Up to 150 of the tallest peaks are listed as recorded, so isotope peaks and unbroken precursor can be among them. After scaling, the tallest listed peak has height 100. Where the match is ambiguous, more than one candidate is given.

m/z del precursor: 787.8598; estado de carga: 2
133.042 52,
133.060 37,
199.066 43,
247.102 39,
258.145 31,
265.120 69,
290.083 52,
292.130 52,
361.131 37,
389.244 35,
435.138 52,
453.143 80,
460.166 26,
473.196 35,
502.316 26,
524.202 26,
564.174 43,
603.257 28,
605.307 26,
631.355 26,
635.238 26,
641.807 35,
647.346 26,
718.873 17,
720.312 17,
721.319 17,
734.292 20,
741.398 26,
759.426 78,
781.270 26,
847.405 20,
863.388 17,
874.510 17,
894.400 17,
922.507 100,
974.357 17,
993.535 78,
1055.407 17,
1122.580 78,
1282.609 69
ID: EYC(+57.02)EAYQEIIEK 0.99
Mods: carbamidomethylation on C3
Elemental formula: C69H103N15O25S
Theoretical neutral mass: 1573.6970 Da
Precursor mass error: +5.1 ppm
Share of listed intensity explained: 67%
Bonds covered: 8 of 11
Measured neutral mass: 1573.705 Da
Residues the ladder does not order: E1-Y2, I10-K12
Peaks accounted for: 922.507 y7+, 453.143 b3+, 993.535 y8+, 759.426 y6+, 1122.580 y9+, 265.120 a2+, 1282.609 y10+, 133.042 imm C(cam), 290.083 int C(+57.02)E, 292.130 int YQ, 435.138 b3-H2O+, 564.174 b4-H2O+, 389.244 y3+, 641.807 y10++, 258.145 y2-H2O+, 502.316 y4+, 631.355 y5+, 635.238 b5-H2O+, 741.398 y6-H2O+, 1055.407 b8-H2O+

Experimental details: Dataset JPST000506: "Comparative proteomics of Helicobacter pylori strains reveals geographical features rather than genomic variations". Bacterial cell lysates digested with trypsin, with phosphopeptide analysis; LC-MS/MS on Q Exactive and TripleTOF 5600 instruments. The sample: organism: Helicobacter pylori. The proteins had been digested by trypsin.